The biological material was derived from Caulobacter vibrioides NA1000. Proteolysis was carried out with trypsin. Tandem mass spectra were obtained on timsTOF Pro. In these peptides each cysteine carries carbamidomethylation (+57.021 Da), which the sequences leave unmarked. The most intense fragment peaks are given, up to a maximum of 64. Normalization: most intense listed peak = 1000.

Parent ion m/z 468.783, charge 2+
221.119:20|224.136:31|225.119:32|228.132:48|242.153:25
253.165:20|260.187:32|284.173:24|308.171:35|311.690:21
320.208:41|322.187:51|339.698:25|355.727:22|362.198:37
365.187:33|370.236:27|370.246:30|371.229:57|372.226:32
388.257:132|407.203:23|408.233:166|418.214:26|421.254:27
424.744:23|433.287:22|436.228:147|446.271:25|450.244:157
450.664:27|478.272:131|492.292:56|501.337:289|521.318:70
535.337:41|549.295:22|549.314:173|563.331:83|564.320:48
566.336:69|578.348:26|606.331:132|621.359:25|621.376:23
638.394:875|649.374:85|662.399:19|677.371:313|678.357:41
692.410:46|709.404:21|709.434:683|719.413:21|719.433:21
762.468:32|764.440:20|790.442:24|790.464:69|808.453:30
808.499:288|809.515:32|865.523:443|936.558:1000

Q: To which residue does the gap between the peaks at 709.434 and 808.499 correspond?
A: The match is valine (V): gap 99.065, residue mass 99.068.

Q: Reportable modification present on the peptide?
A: No reportable modification.

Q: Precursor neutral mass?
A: It is 935.551 Da, since (m/z − 1.00728) × 2 gives that value.

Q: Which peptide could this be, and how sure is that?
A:
1. AGVAHIQLK, probability 0.99

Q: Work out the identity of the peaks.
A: parent = 936.56 | y5 = 638.39 | y6 = 709.43 | y8 = 865.52 | b7 = 677.37 | y4 = 501.34 | y7 = 808.50 | b6 = 549.31 | a5 = 408.23 | int AHIQ = 450.24 | b5 = 436.23 | y3 = 388.26 | a7 = 649.37 | a6 = 521.32 | b8 = 790.46 | y3-NH3 = 371.23 | int HIQL = 492.29 | int AHI = 322.19 | b3 = 228.13 | y6-NH3 = 692.41 | int VAH = 308.17 | y3-H2O = 370.25 | int VAHI = 421.25 | b5-H2O = 418.21 | y5-NH3 = 621.38

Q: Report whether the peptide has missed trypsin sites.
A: No missed sites.

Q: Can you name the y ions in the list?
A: y3, y4, y5, y6, y7 and y8.

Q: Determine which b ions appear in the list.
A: b3, b5, b6, b7 and b8.

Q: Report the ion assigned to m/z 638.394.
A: That's y5 at m/z 638.394, in other words the last 5 residues (HIQLK), charge 1+.